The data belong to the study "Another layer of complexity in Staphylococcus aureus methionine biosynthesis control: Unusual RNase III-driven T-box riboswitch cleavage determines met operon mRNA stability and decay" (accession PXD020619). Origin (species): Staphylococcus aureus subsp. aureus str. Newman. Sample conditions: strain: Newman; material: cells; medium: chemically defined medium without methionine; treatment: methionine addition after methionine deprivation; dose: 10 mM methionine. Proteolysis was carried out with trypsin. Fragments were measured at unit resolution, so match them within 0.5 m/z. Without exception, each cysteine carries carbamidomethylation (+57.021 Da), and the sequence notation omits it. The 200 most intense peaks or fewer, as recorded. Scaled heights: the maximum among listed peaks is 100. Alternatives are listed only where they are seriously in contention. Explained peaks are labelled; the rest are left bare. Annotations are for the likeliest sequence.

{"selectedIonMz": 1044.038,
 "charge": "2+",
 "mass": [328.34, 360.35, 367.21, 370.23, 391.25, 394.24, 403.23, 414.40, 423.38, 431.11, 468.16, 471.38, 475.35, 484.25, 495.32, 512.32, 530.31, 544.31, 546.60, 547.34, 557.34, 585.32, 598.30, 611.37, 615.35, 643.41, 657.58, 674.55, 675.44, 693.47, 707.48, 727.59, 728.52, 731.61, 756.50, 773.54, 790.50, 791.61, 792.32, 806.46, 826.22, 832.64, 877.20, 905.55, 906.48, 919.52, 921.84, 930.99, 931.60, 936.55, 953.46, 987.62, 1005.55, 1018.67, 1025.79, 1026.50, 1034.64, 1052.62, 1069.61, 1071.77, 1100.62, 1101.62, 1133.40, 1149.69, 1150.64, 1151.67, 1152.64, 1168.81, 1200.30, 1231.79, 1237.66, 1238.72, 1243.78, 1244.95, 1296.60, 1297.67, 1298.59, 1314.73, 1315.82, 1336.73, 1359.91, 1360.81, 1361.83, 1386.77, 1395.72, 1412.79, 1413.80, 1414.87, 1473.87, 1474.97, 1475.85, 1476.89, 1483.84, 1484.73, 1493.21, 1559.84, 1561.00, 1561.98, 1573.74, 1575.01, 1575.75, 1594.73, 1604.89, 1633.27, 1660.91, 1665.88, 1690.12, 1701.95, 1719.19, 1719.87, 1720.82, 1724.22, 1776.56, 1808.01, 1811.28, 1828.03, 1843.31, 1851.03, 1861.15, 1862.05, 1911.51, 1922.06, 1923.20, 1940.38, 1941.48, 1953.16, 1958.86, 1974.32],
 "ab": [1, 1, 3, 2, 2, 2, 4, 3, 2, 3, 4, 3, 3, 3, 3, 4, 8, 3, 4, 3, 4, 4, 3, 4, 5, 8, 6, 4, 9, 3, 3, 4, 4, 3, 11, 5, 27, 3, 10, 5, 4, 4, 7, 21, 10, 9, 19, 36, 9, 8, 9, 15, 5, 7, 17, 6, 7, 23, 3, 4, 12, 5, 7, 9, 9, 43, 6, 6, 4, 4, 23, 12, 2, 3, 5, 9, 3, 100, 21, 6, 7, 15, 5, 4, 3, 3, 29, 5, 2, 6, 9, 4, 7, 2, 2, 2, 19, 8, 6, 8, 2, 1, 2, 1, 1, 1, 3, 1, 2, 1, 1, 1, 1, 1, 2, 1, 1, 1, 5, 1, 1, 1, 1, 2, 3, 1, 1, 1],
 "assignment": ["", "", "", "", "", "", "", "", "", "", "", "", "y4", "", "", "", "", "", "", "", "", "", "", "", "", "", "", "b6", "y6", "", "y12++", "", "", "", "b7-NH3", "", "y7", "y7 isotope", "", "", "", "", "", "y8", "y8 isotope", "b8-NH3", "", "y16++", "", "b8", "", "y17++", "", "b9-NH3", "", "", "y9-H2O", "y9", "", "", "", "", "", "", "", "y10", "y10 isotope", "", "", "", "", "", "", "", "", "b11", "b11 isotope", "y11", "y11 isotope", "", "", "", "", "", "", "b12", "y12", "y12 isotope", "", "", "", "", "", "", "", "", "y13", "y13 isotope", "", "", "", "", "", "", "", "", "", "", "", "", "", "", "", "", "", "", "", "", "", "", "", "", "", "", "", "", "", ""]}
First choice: IIGNEFVYVFDDEASKLK (99%)
PTMs: none
Chemical formula: C97H147N21O30
Theoretical neutral mass: 2086.0623 Da
Matched intensity: 50%
Cleavages seen: 11 of 17
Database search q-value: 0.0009
Taxon: Staphylococcus aureus